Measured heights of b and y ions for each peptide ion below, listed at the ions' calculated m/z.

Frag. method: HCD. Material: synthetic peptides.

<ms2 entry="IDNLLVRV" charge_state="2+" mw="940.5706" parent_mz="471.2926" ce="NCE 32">
<Mz>118.0863 229.1183 274.1874 343.1612 373.2558 456.2453 486.3398 599.4239 713.4669 828.4938</Mz>
<intensity>1 33 17 33 31 6 67 25 83 100</intensity>
<annotation>"y1" "b2" "y2" "b3" "y3" "b4" "y4" "y5" "y6" "y7"</annotation>
</ms2>

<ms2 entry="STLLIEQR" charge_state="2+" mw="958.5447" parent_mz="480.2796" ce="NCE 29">
<Mz>175.1190 189.0870 302.1711 303.1775 415.2551 432.2201 545.3042 658.3882 771.4723</Mz>
<intensity>14 26 21 25 8 37 100 91 53</intensity>
<annotation>"y1" "b2" "b3" "y2" "b4" "y3" "y4" "y5" "y6"</annotation>
</ms2>

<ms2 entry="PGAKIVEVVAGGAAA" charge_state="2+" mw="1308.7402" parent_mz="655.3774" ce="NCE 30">
<Mz>155.0815 161.0921 226.1186 232.1292 346.1721 354.2136 397.7422 417.2092 447.2764 467.2976 482.7949 511.3057 516.2776 539.8164 566.3661 575.3350 610.8535 695.4086 744.3887 794.4771 893.5455 964.5826 1021.6041 1078.6255 1149.6626</Mz>
<intensity>17 74 16 12 15 18 18 28 36 13 29 49 11 100 25 35 12 27 17 89 86 54 19 40 27</intensity>
<annotation>"b2" "y2" "b3" "y3" "y5" "b4" "b8²⁺" "y6" "b9²⁺" "b5" "b10²⁺" "b11²⁺" "y7" "b12²⁺" "b6" "b13²⁺" "b14²⁺" "b7" "y9" "b8" "b9" "b10" "b11" "b12" "b13"</annotation>
</ms2>

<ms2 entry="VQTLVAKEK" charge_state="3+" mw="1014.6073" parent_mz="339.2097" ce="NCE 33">
<Mz>147.1128 228.1343 238.1474 276.1554 287.6816 329.1819 344.2236 404.2504 442.2660 475.2875 541.3344 574.3559 687.4399 788.4876</Mz>
<intensity>26 20 2 48 6 37 4 39 2 100 7 72 17 5</intensity>
<annotation>"y1" "b2" "y4²⁺" "y2" "y5²⁺" "b3" "y6²⁺" "y3" "b4" "y4" "b5" "y5" "y6" "y7"</annotation>
</ms2>

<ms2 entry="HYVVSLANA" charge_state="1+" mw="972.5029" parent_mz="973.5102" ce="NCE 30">
<Mz>301.1295 400.1979 499.2664 586.2984 699.3824 770.4196 884.4625</Mz>
<intensity>100 62 52 20 19 22 6</intensity>
<annotation>"b2" "b3" "b4" "b5" "b6" "b7" "b8"</annotation>
</ms2>

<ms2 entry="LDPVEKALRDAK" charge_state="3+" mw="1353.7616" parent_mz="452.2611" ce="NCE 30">
<Mz>147.1128 218.1499 229.1183 326.1711 333.1768 401.2507 465.7720 489.2780 515.3062 563.8326 569.3168 602.3621 621.3461 673.3992 801.4941 930.5367 1029.6051</Mz>
<intensity>4 22 23 6 1 3 12 2 13 100 2 3 16 9 6 11 2</intensity>
<annotation>"y1" "y2" "b2" "b3" "y3" "y7²⁺" "y8²⁺" "y4" "y9²⁺" "y10²⁺" "b10²⁺" "y5" "y11²⁺" "y6" "y7" "y8" "y9"</annotation>
</ms2>

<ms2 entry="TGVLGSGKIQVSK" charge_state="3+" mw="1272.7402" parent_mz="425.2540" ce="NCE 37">
<Mz>147.1128 159.0764 234.1448 258.1448 333.2133 351.7291 371.2289 380.2398 407.2451 423.7558 428.2504 452.2665 461.2718 508.8086 558.3428 574.3559 702.4509 759.4723 846.5043 903.5258 1016.6099</Mz>
<intensity>59 97 100 46 36 10 2 16 2 29 6 54 45 21 2 70 10 29 16 54 10</intensity>
<annotation>"y1" "b2" "y2" "b3" "y3" "y6²⁺" "b4" "y7²⁺" "b9²⁺" "y8²⁺" "b5" "y9²⁺" "y4" "y10²⁺" "y11²⁺" "y5" "y6" "y7" "y8" "y9" "y10"</annotation>
</ms2>

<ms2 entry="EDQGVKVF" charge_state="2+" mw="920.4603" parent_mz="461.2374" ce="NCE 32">
<Mz>166.0863 245.0768 265.1547 373.1354 393.2496 430.1569 492.3181 529.2253 549.3395 677.3981 756.3887 792.4250</Mz>
<intensity>100 8 15 3 53 6 6 7 26 3 8 6</intensity>
<annotation>"y1" "b2" "y2" "b3" "y3" "b4" "y4" "b5" "y5" "y6" "b7" "y7"</annotation>
</ms2>

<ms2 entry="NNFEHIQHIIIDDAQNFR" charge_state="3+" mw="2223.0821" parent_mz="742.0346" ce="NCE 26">
<Mz>175.1190 229.0931 322.1874 376.1616 436.2303 442.2065 505.2041 510.7359 546.2776 564.2889 567.2780 623.8200 635.3260 642.2631 671.3491 680.3621 735.3784 737.8755 750.3529 755.3471 791.9205 795.3890 830.9075 860.4499 865.3799 883.4057 924.9712 978.4639 998.5054 1020.4646 1091.5480 1204.6321</Mz>
<intensity>3 15 2 11 3 2 2 100 2 7 99 74 17 6 13 24 5 14 21 6 6 15 2 15 54 12 19 82 26 21 74 10</intensity>
<annotation>"y1" "b2" "y2" "b3" "y3" "b7²⁺" "b4" "b8²⁺" "y9²⁺" "y4" "b9²⁺" "b10²⁺" "y5" "b5" "y11²⁺" "b11²⁺" "y12²⁺" "b12²⁺" "y6" "b6" "y13²⁺" "b13²⁺" "b14²⁺" "y14²⁺" "y7" "b7" "y15²⁺" "y8" "y16²⁺" "b8" "y9" "y10"</annotation>
</ms2>

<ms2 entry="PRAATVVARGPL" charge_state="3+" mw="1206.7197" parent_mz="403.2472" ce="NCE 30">
<Mz>132.1019 198.6213 229.1547 249.1452 254.1611 286.1761 298.6794 306.6950 325.1983 396.2354 442.2773 461.7827 490.2934 497.2831 513.3143 596.3515 612.3828 695.4199 711.4512</Mz>
<intensity>1 2 4 6 4 5 1 8 2 11 10 4 14 63 100 51 87 2 7</intensity>
<annotation>"y1" "b4²⁺" "y2" "b5²⁺" "b2" "y3" "b6²⁺" "y6²⁺" "b3" "b4" "y4" "b9²⁺" "b10²⁺" "b5" "y5" "b6" "y6" "b7" "y7"</annotation>
</ms2>